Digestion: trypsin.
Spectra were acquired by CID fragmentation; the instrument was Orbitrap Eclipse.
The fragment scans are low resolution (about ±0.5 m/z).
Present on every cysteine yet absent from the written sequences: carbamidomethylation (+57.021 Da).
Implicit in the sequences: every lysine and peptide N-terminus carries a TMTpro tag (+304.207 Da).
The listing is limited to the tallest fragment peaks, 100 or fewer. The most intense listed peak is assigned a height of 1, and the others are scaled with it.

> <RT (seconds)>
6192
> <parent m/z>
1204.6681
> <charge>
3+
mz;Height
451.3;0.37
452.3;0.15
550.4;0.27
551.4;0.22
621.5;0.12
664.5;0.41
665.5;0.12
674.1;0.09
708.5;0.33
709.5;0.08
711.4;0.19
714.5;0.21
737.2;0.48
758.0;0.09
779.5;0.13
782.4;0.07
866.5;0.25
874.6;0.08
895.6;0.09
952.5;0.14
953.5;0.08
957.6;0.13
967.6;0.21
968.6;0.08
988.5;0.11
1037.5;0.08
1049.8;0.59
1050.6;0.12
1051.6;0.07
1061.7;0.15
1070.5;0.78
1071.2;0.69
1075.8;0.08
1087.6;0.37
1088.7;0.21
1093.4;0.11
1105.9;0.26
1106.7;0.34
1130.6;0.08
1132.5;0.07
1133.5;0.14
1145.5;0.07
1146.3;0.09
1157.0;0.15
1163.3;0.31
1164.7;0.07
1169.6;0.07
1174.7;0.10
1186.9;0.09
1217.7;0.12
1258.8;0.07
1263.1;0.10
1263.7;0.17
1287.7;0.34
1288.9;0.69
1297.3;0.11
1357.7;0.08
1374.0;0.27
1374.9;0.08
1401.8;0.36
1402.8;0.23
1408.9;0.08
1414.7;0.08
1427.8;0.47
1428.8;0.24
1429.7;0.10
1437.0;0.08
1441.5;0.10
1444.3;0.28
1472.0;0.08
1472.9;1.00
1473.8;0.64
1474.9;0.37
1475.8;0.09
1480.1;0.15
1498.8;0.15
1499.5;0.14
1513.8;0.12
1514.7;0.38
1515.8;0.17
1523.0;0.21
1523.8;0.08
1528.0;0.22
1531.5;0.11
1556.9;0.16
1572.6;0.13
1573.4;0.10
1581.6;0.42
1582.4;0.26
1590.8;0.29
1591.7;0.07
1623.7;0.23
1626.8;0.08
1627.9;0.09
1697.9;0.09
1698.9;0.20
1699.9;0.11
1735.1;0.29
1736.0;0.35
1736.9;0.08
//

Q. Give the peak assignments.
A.
y1 +K: 451.3
y2 +V: 550.4
y3 +A: 621.5
y4 +S: 708.5
y5 +A: 779.5
y6 +S: 866.5
y7 +T: 967.6
y8 +Y: 1130.6
y9 +S: 1217.7
y11 +PL: 1427.8
y11++: 714.5
y12 +S: 1514.7
y12++: 758.0
y13 +L: 1627.9
y16++ +GDN: 957.6
y18++ +PE: 1070.5
y19++ +A: 1105.9
y20++ +N: 1163.3
y22++ +SL: 1263.1
y27++: 1531.5
b3 +FVL: 664.5
b5 +PL: 874.6
b6 +N: 988.5
b7 +V: 1087.6
b8 +S: 1174.7
b9 +L: 1287.7
b10 +N: 1401.8
b11 +A: 1472.9
b13 +PE: 1698.9
b17++: 1049.8
b18++ +S: 1093.4
b23++: 1374.0
b28++: 1581.6
y18-H2O++: 1061.7
b19-H2O++: 1132.5
b3 iso1: 665.5
y4 iso1: 709.5
y7 iso1: 968.6
b7 iso1: 1088.7
b10 iso1: 1402.8
y11 iso1: 1428.8
b11 iso1: 1473.8
y12 iso1: 1515.8
b13 iso1: 1699.9

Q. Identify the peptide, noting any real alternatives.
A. FVLPLNVSLNAPEGDNLSPLSYTSASAVK
Confidence: almost certain, 99%

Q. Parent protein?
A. Carotenoid-cleaving dioxygenase, mitochondrial (BCO2, Q9BYV7), residues 411 to 439.